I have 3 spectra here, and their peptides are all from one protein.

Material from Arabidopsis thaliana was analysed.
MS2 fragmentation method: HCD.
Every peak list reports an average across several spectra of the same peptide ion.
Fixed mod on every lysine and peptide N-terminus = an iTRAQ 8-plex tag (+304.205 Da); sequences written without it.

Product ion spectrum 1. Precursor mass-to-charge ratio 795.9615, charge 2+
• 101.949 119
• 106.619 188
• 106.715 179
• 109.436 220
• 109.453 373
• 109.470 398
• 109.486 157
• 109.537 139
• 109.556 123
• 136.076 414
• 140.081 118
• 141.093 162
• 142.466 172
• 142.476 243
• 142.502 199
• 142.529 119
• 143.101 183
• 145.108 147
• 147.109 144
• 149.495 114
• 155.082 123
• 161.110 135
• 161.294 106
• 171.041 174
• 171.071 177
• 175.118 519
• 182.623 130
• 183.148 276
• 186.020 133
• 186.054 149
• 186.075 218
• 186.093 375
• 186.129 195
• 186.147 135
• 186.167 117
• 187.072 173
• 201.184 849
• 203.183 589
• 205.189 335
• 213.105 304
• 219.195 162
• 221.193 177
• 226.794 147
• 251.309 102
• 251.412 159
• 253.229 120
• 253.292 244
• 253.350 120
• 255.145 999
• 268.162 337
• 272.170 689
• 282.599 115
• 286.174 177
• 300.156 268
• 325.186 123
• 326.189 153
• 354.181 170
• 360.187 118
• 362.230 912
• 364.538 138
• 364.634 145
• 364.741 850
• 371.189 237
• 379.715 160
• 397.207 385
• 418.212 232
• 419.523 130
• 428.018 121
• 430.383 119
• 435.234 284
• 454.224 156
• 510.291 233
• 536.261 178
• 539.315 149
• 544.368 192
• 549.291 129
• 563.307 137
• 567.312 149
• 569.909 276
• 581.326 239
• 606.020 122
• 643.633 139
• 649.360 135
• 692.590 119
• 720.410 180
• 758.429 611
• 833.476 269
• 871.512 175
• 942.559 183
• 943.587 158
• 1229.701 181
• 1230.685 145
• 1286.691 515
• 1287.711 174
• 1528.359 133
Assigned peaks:
mz,ion
136.08,imm(Y)
175.12,y1
255.15,y2-NH3
268.16,int PLG
272.17,y2
286.17,int ALT
300.16,int LGE
362.23,b1
371.19,int GELA
397.21,int PLGE
418.21,y3-NH3
435.23,y3
510.29,y9^2+
536.26,y4
544.37,a3
581.33,int PLGELA
649.36,y5
720.41,y6
758.43,b5
833.48,y7
871.51,b6
942.56,b7
1229.70,y11
1230.69,y11 isotope
Suggested sequence: GPLGELALTYPR - 0.99

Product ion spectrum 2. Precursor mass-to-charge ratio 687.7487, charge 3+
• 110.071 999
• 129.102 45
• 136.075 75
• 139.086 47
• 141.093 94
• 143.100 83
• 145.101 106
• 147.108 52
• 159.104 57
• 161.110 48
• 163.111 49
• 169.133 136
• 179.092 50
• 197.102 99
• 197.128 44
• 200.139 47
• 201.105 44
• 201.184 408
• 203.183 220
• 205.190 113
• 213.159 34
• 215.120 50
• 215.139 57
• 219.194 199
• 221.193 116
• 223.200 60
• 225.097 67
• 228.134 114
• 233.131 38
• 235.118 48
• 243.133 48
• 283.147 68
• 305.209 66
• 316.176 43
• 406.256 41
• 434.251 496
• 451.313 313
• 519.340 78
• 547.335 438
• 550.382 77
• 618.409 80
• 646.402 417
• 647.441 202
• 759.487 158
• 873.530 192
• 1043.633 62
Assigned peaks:
mz,ion
110.07,imm(H)
169.13,int PV-CO
197.10,int SH-CO
197.13,int PV
200.14,int LN-CO
213.16,int LV
225.10,int SH
228.13,int LN
235.12,int HP
305.21,whole tag
406.26,a1
434.25,b1
451.31,y1
519.34,a2
547.34,b2
550.38,y2
618.41,a3
646.40,b3
759.49,b4
873.53,b5
1043.63,b7
Suggested sequence: ELVLNLGFSHPVK - 0.99

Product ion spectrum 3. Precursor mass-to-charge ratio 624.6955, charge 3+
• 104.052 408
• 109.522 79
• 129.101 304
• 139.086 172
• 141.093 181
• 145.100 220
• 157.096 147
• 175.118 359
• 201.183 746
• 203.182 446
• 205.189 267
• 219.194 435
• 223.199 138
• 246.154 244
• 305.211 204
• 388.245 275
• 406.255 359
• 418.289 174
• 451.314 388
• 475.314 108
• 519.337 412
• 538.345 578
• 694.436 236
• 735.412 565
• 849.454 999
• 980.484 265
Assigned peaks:
mz,ion
104.05,imm(M)
129.10,int VG-CO
157.10,int VG
305.21,whole tag
388.25,y5-H2O^2+
406.26,b1
451.31,y1
519.34,b2
538.35,y2
694.44,y4
735.41,b4
849.45,b5
980.48,b6
Suggested sequence: TLTDNMVVGVSK - 0.99

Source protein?
Large ribosomal subunit protein uL6c (RPL6, O23049).

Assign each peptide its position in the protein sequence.
GPLGELALTYPR (70-81), TLTDNMVVGVSK (113-124), ELVLNLGFSHPVK (145-157).

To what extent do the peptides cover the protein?
17% of the sequence (37 out of 223 residues).